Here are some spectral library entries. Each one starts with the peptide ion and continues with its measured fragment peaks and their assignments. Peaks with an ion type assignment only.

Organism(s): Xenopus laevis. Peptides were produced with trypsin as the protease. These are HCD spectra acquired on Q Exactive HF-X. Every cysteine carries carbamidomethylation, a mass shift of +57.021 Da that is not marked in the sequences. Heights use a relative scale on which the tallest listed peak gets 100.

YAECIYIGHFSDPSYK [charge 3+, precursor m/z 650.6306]
102.06 10 imm. E
110.07 52 imm. H
120.08 12 imm. F
129.10 31 y1-H2O
130.09 12 y1-NH3
136.08 100 imm. Y
147.11 19 y1
195.09 7 internal-GH
199.11 8 y3 2+
207.11 40 a2
235.11 19 b2
290.08 7 internal-EC
310.18 11 y2
494.26 44 y4
657.30 8 y11 2+
843.38 6 y7
1037.46 11 y9
Assignment confidence: high

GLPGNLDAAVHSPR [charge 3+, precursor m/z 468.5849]
110.07 46 imm. H
143.12 100 a2
171.11 21 b2
175.12 31 y1
248.64 41 y4 2+
269.12 36 internal-PGN
272.17 23 y2
359.20 54 y3
369.21 17 y7 2+
411.88 39 y12 3+
496.26 76 y4
568.79 28 y11 2+
595.33 27 y5
617.32 17 y12 2+
666.37 24 y6
737.41 31 y7
852.43 45 y8
Assignment confidence: high